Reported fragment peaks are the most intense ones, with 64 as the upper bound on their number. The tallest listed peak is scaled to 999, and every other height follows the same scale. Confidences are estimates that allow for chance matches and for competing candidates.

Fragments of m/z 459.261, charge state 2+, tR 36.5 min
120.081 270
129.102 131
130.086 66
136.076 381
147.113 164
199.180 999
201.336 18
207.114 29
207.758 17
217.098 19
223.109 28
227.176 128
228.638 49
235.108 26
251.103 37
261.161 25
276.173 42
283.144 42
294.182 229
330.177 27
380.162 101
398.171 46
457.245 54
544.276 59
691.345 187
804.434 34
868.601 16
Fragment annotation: 147.113 (y1 +K), 294.182 (y2 +F), 457.245 (y3 +Y), 544.276 (y4 +S), 691.345 (y5 +F), 804.434 (y6 +I), 227.176 (b2 +LI), 129.102 (y1-H2O), 130.086 (y1-NH3), 276.173 (y2-H2O), 199.180 (a2), 207.114 (internal-FS-CO), 217.098 (internal-FS-H2O), 223.109 (internal-SY-CO), 235.108 (internal-FS), 251.103 (internal-SY), 261.161 (internal-IF), 380.162 (internal-FSY-H2O), 398.171 (internal-FSY), 120.081 (immonium F), 136.076 (immonium Y)
Interpretation: LIFSYFK
ID confidence: near certain
PTMs: none
Theoretical neutral mass: 916.5058 Da
Matched intensity: 95%
Bond coverage: 6 of 6
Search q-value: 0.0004
From protein: CUB and zona pellucida like domains 1 (CUZD1, A0A8V0X6T3)
Species: Gallus gallus
Residues whose order the peaks leave open: none

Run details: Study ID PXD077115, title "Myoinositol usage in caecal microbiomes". Material from Gallus gallus was analysed. Recorded for this sample: material: enrichment culture cell pellet from caecal digesta; treatment: 13C-labelled myo-inositol, 1 mM; dose: 1 mM; time: 8 hour incubation; medium: anaerobic minimal medium, 39 °C. Enzyme used for proteolysis: trypsin. Fragmentation by HCD; spectra measured on Q Exactive HF.